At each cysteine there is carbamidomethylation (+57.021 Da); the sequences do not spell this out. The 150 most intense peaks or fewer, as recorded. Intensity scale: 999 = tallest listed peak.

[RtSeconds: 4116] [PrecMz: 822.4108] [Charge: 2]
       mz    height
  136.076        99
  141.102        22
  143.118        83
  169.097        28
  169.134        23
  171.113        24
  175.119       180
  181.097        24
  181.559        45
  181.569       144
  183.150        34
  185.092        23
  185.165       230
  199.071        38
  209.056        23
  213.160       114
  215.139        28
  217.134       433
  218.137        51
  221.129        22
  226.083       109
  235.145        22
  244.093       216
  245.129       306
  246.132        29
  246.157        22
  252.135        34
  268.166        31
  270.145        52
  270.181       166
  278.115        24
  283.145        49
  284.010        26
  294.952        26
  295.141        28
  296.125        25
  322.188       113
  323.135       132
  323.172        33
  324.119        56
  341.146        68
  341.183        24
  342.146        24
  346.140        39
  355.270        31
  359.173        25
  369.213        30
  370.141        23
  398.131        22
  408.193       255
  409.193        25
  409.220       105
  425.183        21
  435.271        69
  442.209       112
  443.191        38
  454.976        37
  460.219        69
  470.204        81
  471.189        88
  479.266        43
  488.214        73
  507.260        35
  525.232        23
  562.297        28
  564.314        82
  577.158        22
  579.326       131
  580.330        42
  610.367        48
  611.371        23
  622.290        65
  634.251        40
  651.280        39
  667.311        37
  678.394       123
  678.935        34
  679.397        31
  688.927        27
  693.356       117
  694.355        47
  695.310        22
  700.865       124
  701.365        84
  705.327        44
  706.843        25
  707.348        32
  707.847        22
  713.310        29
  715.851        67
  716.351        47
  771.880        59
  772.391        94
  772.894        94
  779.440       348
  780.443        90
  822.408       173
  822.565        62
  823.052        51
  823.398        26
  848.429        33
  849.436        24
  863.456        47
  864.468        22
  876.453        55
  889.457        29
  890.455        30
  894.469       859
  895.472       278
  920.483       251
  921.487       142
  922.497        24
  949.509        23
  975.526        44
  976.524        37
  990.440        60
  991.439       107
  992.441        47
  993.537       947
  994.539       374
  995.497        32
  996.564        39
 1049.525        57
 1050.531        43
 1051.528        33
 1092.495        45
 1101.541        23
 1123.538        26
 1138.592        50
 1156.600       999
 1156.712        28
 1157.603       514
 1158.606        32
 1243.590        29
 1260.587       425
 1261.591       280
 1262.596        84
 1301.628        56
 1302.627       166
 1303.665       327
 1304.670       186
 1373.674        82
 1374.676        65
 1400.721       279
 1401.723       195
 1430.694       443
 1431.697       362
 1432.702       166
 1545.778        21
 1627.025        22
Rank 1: ENPFYVDTVK[Acetyl]SFR, 99%
PTMs: acetylation on K10
Theoretical neutral mass: 1642.7991 Da
Error: +4.8 ppm
Explained intensity: 60%
From protein: DNA polymerase epsilon catalytic subunit A (POL2, P21951)
Residues: 766-778
Protein's organism: Saccharomyces cerevisiae
Neutral mass: 1642.807 Da
Order taken from the database: E1-N2
Marked peaks:
mz,ion
1156.600,y9
993.537,y8
894.469,y7
1157.603,y9 iso1
217.134,int PF-CO
994.539,y8 iso1
779.440,y6
1303.665,y10
245.129,int PF
1400.721,y11
895.472,y7 iso1
408.193,int PFY
244.093,b2
1401.723,y11 iso1
1304.670,y10 iso1
175.119,y1
822.408,precursor^2
270.181,int VK[Acetyl]
323.135,b3-H2O
579.326,y4
700.865,y11^2
678.394,y5
322.188,y2
226.083,b2-H2O
409.220,y3
136.076,Y immonium
780.443,y6 iso1
471.189,b4-NH3
701.365,y11^2 iso1
143.118,K(ac) immonium
470.204,b4-H2O
488.214,b4
460.219,a4
341.146,b3
622.290,int PFYVD
324.119,b3-NH3
876.453,y7-H2O
218.137,int PF-CO iso1
1138.592,y9-H2O
975.526,y8-H2O
580.330,y4 iso1
634.251,b5-NH3
651.280,b5
976.524,y8-H2O iso1
507.260,int PFYV
1158.606,y9 iso2
679.397,y5 iso1
246.132,int PF iso1
562.297,y4-NH3
409.193,int PFY iso1
359.173,int NPF
342.146,b3 iso1
525.232,int FYVD

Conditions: The sample was prepared from Saccharomyces cerevisiae. The sample: material: cells; medium: medium lacking leucine and uracil. Peptides were produced with trypsin as the protease. Setup: Orbitrap Eclipse, HCD.